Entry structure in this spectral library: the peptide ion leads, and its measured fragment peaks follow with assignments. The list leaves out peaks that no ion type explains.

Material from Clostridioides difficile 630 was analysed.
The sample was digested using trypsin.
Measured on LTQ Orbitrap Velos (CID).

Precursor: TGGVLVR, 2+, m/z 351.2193
175.119 11% = y1
274.187 23% = y2
315.155 100% = b4
428.255 16% = b5
486.349 25% = y4
600.378 30% = y6
Confidence: firm